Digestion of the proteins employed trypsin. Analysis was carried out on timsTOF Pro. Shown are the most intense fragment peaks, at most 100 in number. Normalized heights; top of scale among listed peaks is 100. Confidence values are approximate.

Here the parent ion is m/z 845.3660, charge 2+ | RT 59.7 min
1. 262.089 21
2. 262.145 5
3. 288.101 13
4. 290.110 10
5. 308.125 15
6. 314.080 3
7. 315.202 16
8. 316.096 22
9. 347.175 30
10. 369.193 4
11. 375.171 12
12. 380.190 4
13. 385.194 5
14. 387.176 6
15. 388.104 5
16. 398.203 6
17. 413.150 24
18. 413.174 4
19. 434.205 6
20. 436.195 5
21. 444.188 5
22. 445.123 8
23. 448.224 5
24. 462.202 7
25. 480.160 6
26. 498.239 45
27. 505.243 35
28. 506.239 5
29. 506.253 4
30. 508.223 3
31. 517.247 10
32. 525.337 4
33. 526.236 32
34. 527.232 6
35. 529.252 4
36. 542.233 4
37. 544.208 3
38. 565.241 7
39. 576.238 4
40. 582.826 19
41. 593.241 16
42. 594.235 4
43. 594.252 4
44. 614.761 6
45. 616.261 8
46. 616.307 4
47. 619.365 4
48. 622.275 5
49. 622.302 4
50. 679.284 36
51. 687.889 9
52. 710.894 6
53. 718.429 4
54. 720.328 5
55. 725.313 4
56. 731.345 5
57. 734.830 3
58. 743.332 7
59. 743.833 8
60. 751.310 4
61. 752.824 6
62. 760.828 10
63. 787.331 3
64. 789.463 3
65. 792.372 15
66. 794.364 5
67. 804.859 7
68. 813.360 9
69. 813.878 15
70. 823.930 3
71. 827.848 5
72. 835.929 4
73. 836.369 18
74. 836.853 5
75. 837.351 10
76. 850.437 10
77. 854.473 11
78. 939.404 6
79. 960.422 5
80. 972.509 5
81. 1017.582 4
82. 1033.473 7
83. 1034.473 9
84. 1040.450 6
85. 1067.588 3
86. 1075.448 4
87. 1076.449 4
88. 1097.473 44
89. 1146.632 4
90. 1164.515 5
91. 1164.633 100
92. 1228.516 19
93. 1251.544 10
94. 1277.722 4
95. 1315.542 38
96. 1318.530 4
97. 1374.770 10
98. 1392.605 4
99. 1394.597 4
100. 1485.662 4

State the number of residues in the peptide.
15 amino acid residues.

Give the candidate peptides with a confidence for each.
GM(+15.99)GLSMGTM(+15.99)IC(+71.04)GWDK
Estimated confidence: confident
Alternative assignments: none found

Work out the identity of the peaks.
ion	m/z
b3	262.089
a4	347.175
b4	375.171
b5-CH4SO	398.203
a5	434.205
b5-H2O	444.188
y3	448.224
b5	462.202
y4	505.243
b6	593.241
y10^2	614.761
y5	679.284
y13-NH3^2	734.830
y13^2	743.332
y13^2 isotope	743.833
b8	751.310
y6	792.372
precursor-CH4SO^2	813.360
precursor-NH3^2	836.853
precursor-NH3^2 isotope	837.351
y7	939.404
y9-CH4SO	1033.473
y9-CH4SO isotope	1034.473
y8	1040.450
y9	1097.473
y10-CH4SO	1164.515
y10	1228.516
y11-CH4SO	1251.544
y11	1315.542
y13	1485.662

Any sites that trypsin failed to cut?
Missed cleavages: none.

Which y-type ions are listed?
y3, y4, y5, y6, y7, y8, y9, y10, y11 and y13.

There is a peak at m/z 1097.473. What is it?
The peak at m/z 1097.473 comes from y9, that is, the last 9 residues (GTMICGWDK), charge 1+.

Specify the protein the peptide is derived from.
Proteasome subunit beta type-5 (PSMB5, P28074), residues 151 to 165.